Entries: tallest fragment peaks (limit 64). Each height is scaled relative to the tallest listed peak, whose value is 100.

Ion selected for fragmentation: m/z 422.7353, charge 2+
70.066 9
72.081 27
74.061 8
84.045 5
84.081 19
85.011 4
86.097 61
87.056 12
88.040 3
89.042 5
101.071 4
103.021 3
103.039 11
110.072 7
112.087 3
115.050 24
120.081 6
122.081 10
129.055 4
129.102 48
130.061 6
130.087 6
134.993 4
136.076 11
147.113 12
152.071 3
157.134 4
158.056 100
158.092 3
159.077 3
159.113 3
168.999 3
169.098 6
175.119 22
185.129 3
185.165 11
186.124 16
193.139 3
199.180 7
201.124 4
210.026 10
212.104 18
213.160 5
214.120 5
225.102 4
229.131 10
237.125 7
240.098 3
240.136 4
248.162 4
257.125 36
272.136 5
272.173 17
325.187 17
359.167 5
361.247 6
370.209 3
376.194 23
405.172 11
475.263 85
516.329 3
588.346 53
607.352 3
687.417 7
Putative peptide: (carb)-NVIVSNR, 85%
Calculated mass: 843.4563 Da | Precursor mass error: -0.3 ppm | Share of listed intensity explained: 57% | From protein: Large ribosomal subunit protein uL10 (RPP0, P05317) | Location: 98-104 | Taxon: Saccharomyces cerevisiae | Observed mass: 843.456 Da
Annotation: 175.119 = y1; 376.194 = y3; 475.263 = y4; 588.346 = y5; 687.417 = y6; 158.056 = b1; 257.125 = b2; 370.209 = b3; 158.092 = y1-NH3; 272.136 = y2-NH3; 359.167 = y3-NH3; 240.098 = b2-NH3; 130.061 = a1; 229.131 = a2; 185.165 = internal VI-CO; 213.160 = internal VI; 72.081 = immonium V; 86.097 = immonium L/I; 87.056 = immonium N; 112.087 = immonium R-NH3

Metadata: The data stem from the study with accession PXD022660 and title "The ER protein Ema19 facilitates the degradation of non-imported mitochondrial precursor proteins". The study's record names Chlamydomonas reinhardtii and Saccharomyces cerevisiae. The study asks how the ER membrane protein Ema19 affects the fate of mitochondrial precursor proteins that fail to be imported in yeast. Yeast grown in full glucose medium, glass-bead lysis, GFP-Trap pull-down, on-bead trypsin digest, C18 stage tips; 30 cm C18 column, 90 min gradient, Q Exactive HF, data-dependent top15 HCD. The sample: material: cell lysate; medium: full medium with 2% glucose; extract: GFP-Trap co-immunoprecipitation, on-bead tryptic digest. Enzyme used for proteolysis: trypsin. The instrument used was Q Exactive HF. Multiply charged fragments may be listed at their singly charged m/z, since the data were charge-deconvoluted.